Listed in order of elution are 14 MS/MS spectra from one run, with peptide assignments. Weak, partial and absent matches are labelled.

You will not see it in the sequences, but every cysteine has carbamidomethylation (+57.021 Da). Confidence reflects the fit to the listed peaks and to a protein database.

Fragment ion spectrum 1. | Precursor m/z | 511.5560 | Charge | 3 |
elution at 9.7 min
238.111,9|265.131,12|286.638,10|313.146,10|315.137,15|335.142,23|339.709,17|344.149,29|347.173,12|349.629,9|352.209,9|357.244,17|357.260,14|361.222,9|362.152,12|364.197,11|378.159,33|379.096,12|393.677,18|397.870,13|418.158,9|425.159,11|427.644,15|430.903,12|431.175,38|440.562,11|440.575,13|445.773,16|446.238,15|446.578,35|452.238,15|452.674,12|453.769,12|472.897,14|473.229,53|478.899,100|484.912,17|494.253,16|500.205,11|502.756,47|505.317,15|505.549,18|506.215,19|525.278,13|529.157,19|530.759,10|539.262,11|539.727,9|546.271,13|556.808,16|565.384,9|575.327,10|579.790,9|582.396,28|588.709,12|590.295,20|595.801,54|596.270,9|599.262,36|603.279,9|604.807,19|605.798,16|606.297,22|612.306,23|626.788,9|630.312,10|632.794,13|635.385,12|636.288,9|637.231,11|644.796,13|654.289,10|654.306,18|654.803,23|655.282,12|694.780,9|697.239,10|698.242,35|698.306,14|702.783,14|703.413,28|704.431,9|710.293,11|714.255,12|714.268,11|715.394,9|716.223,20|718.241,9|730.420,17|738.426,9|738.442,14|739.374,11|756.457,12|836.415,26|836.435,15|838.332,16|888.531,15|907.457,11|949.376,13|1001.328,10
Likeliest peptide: HSHS(+79.97)PASS(+79.97)PKPLK, 0.85; or HSHS(+79.97)PAS(+79.97)SPKPLK, 0.10
The fragments leave the site open.
Elemental formula: C60H99N19O24P2
Bonds covered: 9 of 12
Protein match: Junctophilin-1 (JPH1, Q9HDC5)
Marked peaks (first sequence):
- b(3)-H2O, 344.149
- y(3), 357.244
- b(3), 362.152
- b(4)-H3PO4, 431.175
- y(9)-H3PO4++, 453.769
- parent-H3PO4+++, 478.899
- y(9)-NH3++, 494.253
- y(9)++, 502.756
- parent-H2O+++, 505.549
- b(4), 529.157
- b(10)-H3PO4++, 539.727
- y(5), 582.396
- b(10)++, 588.709
- b(6)-H3PO4, 599.262
- y(11)-H3PO4++, 605.798
- y(11)-H3PO4++ isotope, 606.297
- b(11)++, 637.231
- b(12)-H3PO4++, 644.796
- y(11)++, 654.803
- b(6), 697.239
- y(12)++, 698.306
- y(7)-H3PO4, 738.442
- y(7), 836.435
- y(8), 907.457

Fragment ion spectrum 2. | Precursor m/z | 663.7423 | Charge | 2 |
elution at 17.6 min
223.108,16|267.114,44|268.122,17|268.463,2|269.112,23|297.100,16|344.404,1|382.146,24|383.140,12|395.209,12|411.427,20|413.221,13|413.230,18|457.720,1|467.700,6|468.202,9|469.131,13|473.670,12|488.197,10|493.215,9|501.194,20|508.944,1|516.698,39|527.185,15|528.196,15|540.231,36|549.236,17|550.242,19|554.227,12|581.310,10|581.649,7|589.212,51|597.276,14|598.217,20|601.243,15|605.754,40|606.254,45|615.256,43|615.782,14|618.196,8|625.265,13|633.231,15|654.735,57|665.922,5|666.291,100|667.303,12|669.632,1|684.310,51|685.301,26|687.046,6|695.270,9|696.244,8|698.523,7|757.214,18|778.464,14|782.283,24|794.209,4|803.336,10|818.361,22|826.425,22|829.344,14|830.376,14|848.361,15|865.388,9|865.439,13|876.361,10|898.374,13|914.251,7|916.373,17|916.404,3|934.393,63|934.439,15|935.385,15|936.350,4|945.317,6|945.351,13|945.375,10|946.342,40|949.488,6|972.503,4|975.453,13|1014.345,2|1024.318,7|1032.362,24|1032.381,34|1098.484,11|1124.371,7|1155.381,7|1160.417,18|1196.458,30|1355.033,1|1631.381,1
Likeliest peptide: MYSYSS(+79.97)DHTR, 0.95
Elemental formula: C52H76N15O22PS
Bonds covered: 5 of 9
Protein match: T-cell receptor-associated transmembrane adapter 1 (TRAT1, Q6PIZ9)
Marked peaks:
- a(2), 267.114
- b(3), 382.146
- y(3)-H2O, 395.209
- y(3), 413.230
- y(8)-H3PO4++, 467.700
- y(8)++, 516.698
- y(9)-H3PO4++, 549.236
- y(9)-H2O++, 589.212
- y(5)-H3PO4, 597.276
- y(9)++, 598.217
- parent-H2O++, 654.735
- y(6)-H3PO4, 684.310
- y(6), 782.283
- b(7), 914.251
- y(8)-H3PO4, 934.393
- y(7), 945.351
- y(8), 1032.381

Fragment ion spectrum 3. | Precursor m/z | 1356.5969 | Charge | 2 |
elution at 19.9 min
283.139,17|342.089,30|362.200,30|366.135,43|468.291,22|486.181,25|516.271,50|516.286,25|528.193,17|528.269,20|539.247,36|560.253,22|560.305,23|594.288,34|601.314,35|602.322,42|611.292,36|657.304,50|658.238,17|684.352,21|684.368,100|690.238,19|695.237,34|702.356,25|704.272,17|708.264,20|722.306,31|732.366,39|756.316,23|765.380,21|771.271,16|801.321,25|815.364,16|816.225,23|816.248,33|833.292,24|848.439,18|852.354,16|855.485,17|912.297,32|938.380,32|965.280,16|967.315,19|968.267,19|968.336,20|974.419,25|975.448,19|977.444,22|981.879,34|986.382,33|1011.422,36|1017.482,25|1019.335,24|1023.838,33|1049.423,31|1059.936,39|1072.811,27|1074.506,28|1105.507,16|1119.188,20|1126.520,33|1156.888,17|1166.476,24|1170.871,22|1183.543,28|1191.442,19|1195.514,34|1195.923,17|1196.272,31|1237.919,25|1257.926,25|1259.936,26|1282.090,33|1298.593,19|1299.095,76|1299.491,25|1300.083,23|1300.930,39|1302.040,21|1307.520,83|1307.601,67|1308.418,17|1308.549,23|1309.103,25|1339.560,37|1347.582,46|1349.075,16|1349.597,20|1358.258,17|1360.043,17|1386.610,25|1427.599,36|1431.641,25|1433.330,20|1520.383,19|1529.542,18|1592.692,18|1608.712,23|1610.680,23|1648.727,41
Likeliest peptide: TEIKEEEDQPSTSATQSS(+79.97)PAPGQSK, 0.70; or TEIKEEEDQPSTSATQS(+79.97)SPAPGQSK, 0.15
The fragments leave the site open.
Marked peaks (first sequence):
- y(3), 362.200
- y(5), 516.271
- b(5), 601.314
- y(7), 684.368
- b(15)-NH3++, 815.364
- y(9), 938.380
- b(8), 974.419
- y(10)-NH3, 1049.423
- parent-H3PO4++, 1307.601
- y(13)-NH3, 1308.549
- parent-H2O++, 1347.582
- y(16)-H2O, 1592.692
- y(16), 1610.680

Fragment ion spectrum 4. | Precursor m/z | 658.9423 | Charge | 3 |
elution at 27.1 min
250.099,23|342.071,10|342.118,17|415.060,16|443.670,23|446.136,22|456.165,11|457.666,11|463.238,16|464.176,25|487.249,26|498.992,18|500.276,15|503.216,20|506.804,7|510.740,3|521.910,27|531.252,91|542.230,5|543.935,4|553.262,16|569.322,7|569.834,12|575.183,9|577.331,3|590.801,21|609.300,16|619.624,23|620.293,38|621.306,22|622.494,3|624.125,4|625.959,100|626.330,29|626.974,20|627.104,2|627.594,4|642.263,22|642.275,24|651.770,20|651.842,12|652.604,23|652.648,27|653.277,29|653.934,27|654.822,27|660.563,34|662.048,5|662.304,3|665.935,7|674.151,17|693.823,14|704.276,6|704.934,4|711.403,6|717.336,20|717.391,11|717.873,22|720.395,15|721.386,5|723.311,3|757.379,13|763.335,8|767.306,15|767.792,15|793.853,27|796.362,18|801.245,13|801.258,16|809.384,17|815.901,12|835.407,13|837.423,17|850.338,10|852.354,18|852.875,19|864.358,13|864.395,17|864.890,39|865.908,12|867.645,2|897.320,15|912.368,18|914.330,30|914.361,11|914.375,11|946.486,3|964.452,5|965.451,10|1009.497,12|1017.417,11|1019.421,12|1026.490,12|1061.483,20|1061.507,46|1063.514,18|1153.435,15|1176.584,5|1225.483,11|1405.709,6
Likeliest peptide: SCS(+79.97)EEKIPEDGSLNTTK, 0.55; or S(+79.97)CSEEKIPEDGSLNTTK, 0.45
The fragments leave the site open.
Protein match: TGF-beta receptor type-2 (TGFBR2, P37173)
Marked peaks (first sequence):
- b(3), 415.060
- b(4)-H3PO4, 446.136
- b(7)++, 457.666
- y(10)++, 531.252
- b(5)-H3PO4, 575.183
- y(12)++, 651.842
- parent-NH3+++, 653.277
- y(7), 720.395
- b(6), 801.245
- y(8), 835.407
- b(15)++, 864.358
- y(15)++, 864.395
- b(7)-NH3, 897.320
- b(7), 914.330
- y(9), 964.452
- y(10), 1061.507

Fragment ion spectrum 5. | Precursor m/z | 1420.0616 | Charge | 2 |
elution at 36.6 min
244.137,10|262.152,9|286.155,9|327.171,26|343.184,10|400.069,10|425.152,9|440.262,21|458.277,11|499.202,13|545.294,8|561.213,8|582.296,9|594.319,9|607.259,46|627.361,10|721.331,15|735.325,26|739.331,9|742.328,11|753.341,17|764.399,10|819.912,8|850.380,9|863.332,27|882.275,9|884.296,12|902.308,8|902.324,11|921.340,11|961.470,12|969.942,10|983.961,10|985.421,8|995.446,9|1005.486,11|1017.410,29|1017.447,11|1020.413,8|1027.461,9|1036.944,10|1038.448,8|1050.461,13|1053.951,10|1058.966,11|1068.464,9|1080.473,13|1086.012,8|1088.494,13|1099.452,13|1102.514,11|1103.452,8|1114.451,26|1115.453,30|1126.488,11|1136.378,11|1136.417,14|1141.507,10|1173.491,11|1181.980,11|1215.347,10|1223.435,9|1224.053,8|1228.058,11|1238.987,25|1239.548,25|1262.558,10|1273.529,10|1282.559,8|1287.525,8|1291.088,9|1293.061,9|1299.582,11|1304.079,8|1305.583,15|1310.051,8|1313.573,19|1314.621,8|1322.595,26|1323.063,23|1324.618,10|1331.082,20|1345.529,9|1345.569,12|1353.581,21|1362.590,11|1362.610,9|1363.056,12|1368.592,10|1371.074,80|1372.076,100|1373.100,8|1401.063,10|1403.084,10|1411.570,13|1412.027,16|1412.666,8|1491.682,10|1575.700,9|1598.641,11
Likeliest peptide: S(+79.97)RTLS(+79.97)QSSESGTLSSGPPGHTMEVSC, 0.90; or SRT(+79.97)LS(+79.97)QSSESGTLSSGPPGHTMEVSC, 0.05
The fragments leave the site open.
Elemental formula: C106H177N33O50P2S2
Bonds covered: 9 of 25
Protein match: Protein NDRG2 (NDRG2, Q9UN36)
Marked peaks (first sequence):
- b(3)-H3PO4, 327.171
- b(3), 425.152
- b(4)-H3PO4, 440.262
- b(5)-H3PO4, 607.259
- b(6)-H3PO4, 735.325
- b(14)-H3PO4++, 742.328
- y(7), 863.332
- b(7)-H2O, 902.324
- y(9), 1017.410
- b(21)-H3PO4++, 1058.966
- b(21)-NH3++, 1099.452
- y(10), 1114.451
- y(10) isotope, 1115.453
- b(9), 1136.417
- b(22)++, 1173.491
- b(10), 1223.435
- b(24)++, 1287.525
- y(13), 1345.569
- parent-H3PO4++, 1371.074
- parent-NH3++, 1411.570

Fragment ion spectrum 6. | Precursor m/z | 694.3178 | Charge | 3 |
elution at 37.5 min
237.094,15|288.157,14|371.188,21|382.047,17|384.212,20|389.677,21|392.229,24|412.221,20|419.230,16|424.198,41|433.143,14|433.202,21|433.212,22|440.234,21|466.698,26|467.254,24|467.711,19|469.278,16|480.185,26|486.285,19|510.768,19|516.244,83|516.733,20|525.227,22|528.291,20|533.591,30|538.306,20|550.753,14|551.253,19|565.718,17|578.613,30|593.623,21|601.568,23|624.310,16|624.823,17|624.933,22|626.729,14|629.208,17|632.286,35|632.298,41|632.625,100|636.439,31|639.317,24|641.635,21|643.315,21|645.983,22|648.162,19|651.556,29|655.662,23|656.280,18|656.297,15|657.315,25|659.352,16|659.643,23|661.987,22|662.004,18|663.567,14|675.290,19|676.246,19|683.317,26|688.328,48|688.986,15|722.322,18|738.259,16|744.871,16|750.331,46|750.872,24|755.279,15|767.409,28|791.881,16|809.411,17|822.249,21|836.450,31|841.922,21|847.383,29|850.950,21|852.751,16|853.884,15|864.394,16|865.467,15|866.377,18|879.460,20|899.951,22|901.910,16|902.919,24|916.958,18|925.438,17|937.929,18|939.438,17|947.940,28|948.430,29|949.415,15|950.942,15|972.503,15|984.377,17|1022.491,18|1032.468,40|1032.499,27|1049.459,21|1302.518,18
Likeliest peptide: VS(+79.97)PSKSPSLSPSPPS(+79.97)PLEK, 0.30; or VSPSKS(+79.97)PSLSPSPPS(+79.97)PLEK, 0.30; or VSPSKSPS(+79.97)LSPSPPS(+79.97)PLEK, 0.10; or VSPS(+79.97)KSPSLSPSPPS(+79.97)PLEK, 0.05
The fragments leave the site open.
Marked peaks (first sequence):
- y(7)++, 424.198
- b(4)-H2O, 433.143
- y(9)-H3PO4++, 467.254
- y(8)++, 467.711
- y(4), 486.285
- y(10)-H3PO4++, 510.768
- b(10)-H2O++, 516.733
- y(13)-H3PO4++, 659.352
- y(6), 750.331
- y(7), 847.383
- b(9)-H3PO4, 865.467
- b(10)-H2O, 1032.468

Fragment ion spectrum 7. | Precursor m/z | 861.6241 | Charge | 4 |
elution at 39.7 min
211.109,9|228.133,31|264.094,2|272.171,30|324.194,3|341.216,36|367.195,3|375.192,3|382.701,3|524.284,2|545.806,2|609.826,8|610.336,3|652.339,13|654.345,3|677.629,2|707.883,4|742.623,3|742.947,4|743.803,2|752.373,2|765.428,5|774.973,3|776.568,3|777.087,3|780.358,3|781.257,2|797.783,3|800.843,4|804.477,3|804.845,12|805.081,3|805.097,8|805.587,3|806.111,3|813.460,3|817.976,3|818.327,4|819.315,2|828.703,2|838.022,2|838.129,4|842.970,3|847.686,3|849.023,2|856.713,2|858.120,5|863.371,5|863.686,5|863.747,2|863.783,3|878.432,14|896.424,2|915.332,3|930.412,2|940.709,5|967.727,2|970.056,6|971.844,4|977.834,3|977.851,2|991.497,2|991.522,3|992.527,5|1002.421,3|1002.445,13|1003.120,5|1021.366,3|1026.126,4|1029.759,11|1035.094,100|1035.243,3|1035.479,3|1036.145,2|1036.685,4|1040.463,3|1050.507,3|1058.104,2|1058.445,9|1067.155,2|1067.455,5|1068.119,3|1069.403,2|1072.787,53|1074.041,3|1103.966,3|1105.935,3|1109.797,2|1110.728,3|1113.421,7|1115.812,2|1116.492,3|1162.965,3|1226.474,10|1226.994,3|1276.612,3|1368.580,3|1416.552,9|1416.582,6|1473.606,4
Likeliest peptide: VQIPVSRPDPEPVSDNEEDSY(+79.97)DEEIHDPR, 0.55; or VQIPVSRPDPEPVSDNEEDS(+79.97)YDEEIHDPR, 0.35
The fragments leave the site open.
Protein match: Tight junction protein 1 (TJP1, Q07157)
Marked peaks (first sequence):
- b(2)-NH3, 211.109
- b(2), 228.133
- y(2), 272.171
- b(3)-NH3, 324.194
- b(3), 341.216
- b(11)++, 609.826
- int. PVSRPD, 652.339
- b(13)++, 707.883
- y(18)+++, 742.623
- y(26)++++, 776.568
- y(27)++++, 804.845
- y(27)++++ isotope, 805.097
- y(20)+++, 817.976
- y(23)+++, 940.709
- y(15)++, 971.844
- y(26)+++, 1035.094
- b(27)+++, 1058.104
- b(27)+++ isotope, 1058.445
- y(27)+++, 1072.787
- y(18)++, 1113.421
- y(20)++, 1226.474

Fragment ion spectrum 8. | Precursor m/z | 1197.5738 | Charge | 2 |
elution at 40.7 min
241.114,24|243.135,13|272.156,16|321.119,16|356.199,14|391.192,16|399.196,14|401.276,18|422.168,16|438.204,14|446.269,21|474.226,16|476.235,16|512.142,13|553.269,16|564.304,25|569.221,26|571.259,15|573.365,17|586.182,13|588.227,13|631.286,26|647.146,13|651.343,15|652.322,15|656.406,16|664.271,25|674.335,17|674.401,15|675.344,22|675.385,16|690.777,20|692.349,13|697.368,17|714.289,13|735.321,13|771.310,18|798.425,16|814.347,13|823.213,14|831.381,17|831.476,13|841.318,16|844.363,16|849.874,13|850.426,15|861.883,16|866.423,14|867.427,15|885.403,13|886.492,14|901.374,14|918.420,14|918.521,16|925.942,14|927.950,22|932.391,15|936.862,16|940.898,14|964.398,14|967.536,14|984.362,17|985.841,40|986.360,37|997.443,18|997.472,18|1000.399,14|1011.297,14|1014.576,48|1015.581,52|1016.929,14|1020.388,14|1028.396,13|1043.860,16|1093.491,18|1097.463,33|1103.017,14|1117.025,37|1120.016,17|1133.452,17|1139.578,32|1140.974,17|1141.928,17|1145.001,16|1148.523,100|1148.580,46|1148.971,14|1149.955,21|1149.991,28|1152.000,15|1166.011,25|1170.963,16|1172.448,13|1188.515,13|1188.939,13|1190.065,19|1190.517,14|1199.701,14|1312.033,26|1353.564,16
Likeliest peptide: VTTVASHTS(+79.97)DSDVPSGVTEVVVK, 0.40; or VTTVASHTSDS(+79.97)DVPSGVTEVVVK, 0.25; or VTTVASHT(+79.97)SDSDVPSGVTEVVVK, 0.15
The fragments leave the site open.
Protein match: Clusterin (CLU, P10909)
Marked peaks (first sequence):
- y(5), 573.365
- y(6)-H2O, 656.406
- y(6), 674.401
- b(13)++, 690.777
- y(16)++, 849.874
- b(9)-H3PO4, 866.423
- b(9)-H3PO4 isotope, 867.427
- y(17)++, 918.420
- b(9), 964.398
- y(19)++, 997.472
- y(10), 1014.576
- y(10) isotope, 1015.581
- parent-H3PO4++, 1148.580

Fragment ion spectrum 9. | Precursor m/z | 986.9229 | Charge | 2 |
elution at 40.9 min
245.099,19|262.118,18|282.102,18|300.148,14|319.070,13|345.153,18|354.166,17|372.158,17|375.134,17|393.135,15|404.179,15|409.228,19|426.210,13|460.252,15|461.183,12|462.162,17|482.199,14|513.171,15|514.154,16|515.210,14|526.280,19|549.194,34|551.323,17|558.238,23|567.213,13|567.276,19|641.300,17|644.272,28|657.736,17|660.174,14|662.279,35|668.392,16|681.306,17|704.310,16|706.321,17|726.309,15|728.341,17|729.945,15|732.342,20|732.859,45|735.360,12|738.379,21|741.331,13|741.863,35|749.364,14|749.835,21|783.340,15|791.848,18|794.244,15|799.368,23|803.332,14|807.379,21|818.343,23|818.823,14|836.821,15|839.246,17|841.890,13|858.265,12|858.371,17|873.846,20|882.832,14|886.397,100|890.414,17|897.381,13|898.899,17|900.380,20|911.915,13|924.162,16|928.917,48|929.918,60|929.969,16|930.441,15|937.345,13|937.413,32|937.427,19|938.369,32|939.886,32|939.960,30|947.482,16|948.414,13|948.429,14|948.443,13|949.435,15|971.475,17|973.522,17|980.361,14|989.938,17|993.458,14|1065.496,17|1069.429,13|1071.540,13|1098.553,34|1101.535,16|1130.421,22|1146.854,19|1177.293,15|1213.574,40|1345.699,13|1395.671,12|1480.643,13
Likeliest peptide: SSSMSS(+79.97)IDLVSASDDVHR, 0.50; or SSSMS(+79.97)SIDLVSASDDVHR, 0.45
The fragments leave the site open.
Protein match: Ceramide transfer protein (CERT1, Q9Y5P4)
Marked peaks (first sequence):
- b(4)-H2O, 375.134
- b(5)-H2O, 462.162
- y(4), 526.280
- b(6)-H3PO4, 549.194
- y(5), 641.300
- b(7)-H3PO4, 662.279
- y(6), 728.341
- y(14)-H3PO4++, 741.863
- y(7), 799.368
- y(15)-H3PO4++, 807.379
- y(8), 886.397
- b(10)-H2O, 1069.429
- y(10), 1098.553
- y(11), 1213.574
- y(13)-H3PO4, 1395.671

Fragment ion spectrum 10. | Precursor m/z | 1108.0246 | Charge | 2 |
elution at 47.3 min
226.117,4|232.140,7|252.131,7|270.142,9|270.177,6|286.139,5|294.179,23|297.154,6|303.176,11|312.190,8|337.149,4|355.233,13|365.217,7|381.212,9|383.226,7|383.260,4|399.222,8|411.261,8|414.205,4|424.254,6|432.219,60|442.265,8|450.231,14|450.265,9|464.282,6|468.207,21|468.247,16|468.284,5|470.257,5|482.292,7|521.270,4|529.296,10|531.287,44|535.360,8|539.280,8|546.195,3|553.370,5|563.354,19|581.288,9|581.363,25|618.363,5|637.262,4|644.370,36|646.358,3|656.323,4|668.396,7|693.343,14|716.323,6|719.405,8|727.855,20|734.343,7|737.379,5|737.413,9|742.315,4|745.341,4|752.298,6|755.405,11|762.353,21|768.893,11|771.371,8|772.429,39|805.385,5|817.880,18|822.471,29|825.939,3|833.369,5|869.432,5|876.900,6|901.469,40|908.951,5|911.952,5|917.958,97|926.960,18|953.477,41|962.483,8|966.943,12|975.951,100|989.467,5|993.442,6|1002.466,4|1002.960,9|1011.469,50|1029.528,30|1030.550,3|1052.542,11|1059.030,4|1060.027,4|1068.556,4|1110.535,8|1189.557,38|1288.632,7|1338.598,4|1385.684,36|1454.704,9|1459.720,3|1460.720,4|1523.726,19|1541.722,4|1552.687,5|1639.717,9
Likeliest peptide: (-17.03)-QALGDIPQAPHDS(+79.97)PPVSPTPK, 0.90
Elemental formula: C95H148N25O34P
Bonds covered: 7 of 20
Protein match: Rho guanine nucleotide exchange factor 25 (ARHGEF25, Q86VW2)
Marked peaks:
- y(4)-H2O, 424.254
- y(4), 442.265
- b(5), 468.207
- y(5), 529.296
- b(6), 581.288
- y(15)-H3PO4++, 768.893
- y(15)++, 817.880
- y(8), 822.471
- y(9), 989.467
- parent-H3PO4++, 1059.030
- y(12), 1338.598

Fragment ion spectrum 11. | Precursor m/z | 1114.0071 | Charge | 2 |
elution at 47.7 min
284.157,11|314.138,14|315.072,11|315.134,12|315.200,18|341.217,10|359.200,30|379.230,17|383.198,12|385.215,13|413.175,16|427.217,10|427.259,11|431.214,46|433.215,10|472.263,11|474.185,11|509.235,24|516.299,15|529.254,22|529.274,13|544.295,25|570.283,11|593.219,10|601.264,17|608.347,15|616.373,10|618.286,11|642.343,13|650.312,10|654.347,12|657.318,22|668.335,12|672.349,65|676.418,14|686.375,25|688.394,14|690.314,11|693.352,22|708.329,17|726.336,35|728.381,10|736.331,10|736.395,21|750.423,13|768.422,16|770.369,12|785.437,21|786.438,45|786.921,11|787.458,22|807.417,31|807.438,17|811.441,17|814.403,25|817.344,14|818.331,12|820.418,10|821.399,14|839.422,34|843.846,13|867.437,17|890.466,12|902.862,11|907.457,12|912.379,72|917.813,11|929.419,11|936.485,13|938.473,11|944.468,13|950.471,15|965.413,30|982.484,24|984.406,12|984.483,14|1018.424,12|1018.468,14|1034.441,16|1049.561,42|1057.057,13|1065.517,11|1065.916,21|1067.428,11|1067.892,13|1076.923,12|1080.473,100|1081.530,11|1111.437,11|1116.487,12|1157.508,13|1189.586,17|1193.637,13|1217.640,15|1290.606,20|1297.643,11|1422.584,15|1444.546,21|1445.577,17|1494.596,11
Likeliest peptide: ALEQSQS(+79.97)LPLPAPTSTS(+79.97)PSR, 0.75; or ALEQSQS(+79.97)LPLPAPTST(+79.97)SPSR, 0.10
The fragments leave the site open.
Protein match: Guanine nucleotide exchange factor DBS (MCF2L, O15068)
Marked peaks (first sequence):
- y(3), 359.200
- int. PLPA, 379.230
- b(5), 529.254
- y(5)-H3PO4, 529.274
- b(6), 657.318
- y(13)-H2O++, 693.352
- b(7)-H3PO4, 726.336
- y(8)-H3PO4, 814.403
- b(8)-H3PO4, 839.422
- y(8), 912.379
- b(9)-H3PO4, 936.485
- y(9)-H2O, 965.413
- y(10)-H3PO4, 982.484
- b(9), 1034.441
- b(10)-H3PO4, 1049.561
- y(10), 1080.473
- b(12)-H3PO4, 1217.640
- y(12), 1290.606
- b(12)-H2O, 1297.643

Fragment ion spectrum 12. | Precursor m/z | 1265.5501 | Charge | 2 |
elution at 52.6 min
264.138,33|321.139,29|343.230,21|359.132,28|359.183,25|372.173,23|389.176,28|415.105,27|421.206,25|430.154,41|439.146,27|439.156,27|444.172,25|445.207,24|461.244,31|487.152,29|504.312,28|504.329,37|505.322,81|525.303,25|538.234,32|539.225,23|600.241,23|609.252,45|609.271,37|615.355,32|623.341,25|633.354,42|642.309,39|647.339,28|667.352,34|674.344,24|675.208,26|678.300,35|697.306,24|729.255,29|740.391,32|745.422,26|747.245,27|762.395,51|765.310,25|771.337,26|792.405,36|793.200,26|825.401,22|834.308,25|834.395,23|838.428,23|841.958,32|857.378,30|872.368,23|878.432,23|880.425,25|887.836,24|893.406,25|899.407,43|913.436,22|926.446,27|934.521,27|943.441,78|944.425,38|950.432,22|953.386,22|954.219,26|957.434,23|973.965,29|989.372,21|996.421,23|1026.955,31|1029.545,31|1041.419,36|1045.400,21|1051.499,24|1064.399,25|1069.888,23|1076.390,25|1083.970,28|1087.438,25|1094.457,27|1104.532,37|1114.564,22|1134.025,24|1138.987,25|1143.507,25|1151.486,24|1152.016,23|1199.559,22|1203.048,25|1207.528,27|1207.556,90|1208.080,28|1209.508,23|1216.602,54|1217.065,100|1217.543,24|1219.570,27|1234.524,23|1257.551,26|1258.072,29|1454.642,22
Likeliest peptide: LPSTDQQESCSST(+79.97)PGLEEPLFK, 0.40; or LPSTDQQESCSS(+79.97)TPGLEEPLFK, 0.25; or LPSTDQQESCS(+79.97)STPGLEEPLFK, 0.15; or LPSTDQQES(+79.97)CSSTPGLEEPLFK, 0.10
The fragments leave the site open.
Protein match: Golgin subfamily B member 1 (GOLGB1, Q14789)
Marked peaks (first sequence):
- y(4), 504.312
- y(5)-H2O, 615.355
- y(5), 633.354
- b(6), 642.309
- y(6), 762.395
- y(15)-NH3++, 872.368
- b(8), 899.407
- y(9), 1029.545
- y(20)-H2O++, 1151.486

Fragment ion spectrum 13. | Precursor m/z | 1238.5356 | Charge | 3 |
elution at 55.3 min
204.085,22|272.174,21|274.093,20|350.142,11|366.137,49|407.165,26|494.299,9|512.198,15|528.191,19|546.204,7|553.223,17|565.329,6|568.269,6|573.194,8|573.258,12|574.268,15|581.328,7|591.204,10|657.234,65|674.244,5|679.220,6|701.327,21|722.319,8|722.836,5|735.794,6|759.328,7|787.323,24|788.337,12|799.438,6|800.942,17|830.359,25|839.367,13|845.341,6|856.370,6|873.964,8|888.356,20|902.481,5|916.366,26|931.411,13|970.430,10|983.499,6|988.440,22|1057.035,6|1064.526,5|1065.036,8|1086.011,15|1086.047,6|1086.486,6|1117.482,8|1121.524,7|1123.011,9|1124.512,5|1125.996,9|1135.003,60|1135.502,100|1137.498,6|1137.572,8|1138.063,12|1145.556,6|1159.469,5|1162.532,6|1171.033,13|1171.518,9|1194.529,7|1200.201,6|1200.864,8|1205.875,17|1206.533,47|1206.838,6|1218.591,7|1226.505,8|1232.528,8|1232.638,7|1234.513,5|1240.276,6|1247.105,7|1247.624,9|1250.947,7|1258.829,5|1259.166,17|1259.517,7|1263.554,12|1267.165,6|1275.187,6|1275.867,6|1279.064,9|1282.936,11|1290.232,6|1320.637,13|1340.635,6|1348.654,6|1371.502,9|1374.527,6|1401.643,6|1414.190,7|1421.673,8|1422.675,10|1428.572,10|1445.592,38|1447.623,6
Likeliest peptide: ECVDSPVEGGQSEAPPSLVSFAVS(+79.97)SEGTEQGEDPR, 0.70; or ECVDSPVEGGQSEAPPSLVSFAVSS(+79.97)EGTEQGEDPR, 0.30
The fragments leave the site open.
Protein match: Synaptopodin-2 (SYNPO2, Q9UMS6)
Marked peaks (first sequence):
- y(2), 272.174
- y(7)-NH3++, 407.165
- int. PPSLV, 494.299
- int. PVEGGQ, 568.269
- b(5)-H2O, 573.194
- y(5), 573.258
- int. PPSLVS, 581.328
- b(5), 591.204
- y(6), 701.327
- y(14)-H3PO4++, 722.319
- y(13)++, 735.794
- a(7), 759.328
- b(7), 787.323
- y(7), 830.359
- y(16)-H3PO4++, 839.367
- y(16)++, 888.356
- b(8), 916.366
- y(8), 931.411
- y(9)-H2O, 970.430
- y(9), 988.440
- y(21)-H3PO4++, 1086.011
- y(20)++, 1086.486
- y(10), 1117.482
- y(22)-H3PO4++, 1121.524
- y(21)-H2O++, 1125.996
- y(21)++, 1135.003
- y(21)++ isotope, 1135.502
- parent-H3PO4+++, 1205.875
- parent-H2O+++, 1232.528
- y(12), 1371.502
- b(13), 1374.527
- b(14)-NH3, 1428.572
- b(14), 1445.592

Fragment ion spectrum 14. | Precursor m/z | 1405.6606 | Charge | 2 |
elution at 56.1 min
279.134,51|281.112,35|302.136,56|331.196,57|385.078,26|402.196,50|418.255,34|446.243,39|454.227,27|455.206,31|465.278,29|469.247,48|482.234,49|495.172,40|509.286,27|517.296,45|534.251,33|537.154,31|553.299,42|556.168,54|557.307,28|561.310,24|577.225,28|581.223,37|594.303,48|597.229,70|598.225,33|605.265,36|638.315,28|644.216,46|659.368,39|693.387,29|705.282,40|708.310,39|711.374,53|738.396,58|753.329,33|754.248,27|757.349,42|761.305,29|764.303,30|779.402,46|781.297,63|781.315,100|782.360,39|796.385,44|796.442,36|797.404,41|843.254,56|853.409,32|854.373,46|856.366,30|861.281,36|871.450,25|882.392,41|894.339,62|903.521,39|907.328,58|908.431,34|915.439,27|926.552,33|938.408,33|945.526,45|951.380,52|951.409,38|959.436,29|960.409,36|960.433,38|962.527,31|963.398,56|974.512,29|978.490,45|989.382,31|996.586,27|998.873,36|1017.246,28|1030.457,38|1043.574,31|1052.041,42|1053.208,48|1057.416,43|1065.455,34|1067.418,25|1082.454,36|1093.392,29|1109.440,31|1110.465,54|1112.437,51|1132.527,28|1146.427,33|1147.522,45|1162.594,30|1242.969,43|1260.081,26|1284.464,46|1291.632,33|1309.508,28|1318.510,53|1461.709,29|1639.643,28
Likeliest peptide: (-17.03)-QPSWDPSPVSSTVPAPSPLS(+79.97)AAAVSPSK, 0.35; or (-17.03)-QPSWDPSPVSSTVPAPS(+79.97)PLSAAAVSPSK, 0.20
The fragments leave the site open.
Marked peaks (first sequence):
- y(3), 331.196
- y(5), 517.296
- b(5), 597.229
- y(7), 659.368
- b(7), 781.315
- b(9)-NH3, 960.409
- y(13), 1291.632

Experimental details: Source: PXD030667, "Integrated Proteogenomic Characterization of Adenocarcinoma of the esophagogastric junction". Sample source (organism): Homo sapiens. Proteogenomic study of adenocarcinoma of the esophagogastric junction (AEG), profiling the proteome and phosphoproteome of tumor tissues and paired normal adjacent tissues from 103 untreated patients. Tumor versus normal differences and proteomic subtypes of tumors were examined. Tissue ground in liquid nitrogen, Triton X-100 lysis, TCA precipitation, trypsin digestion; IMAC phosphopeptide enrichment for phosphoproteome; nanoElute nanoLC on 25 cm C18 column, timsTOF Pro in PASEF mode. Enzymatic digestion was performed using trypsin.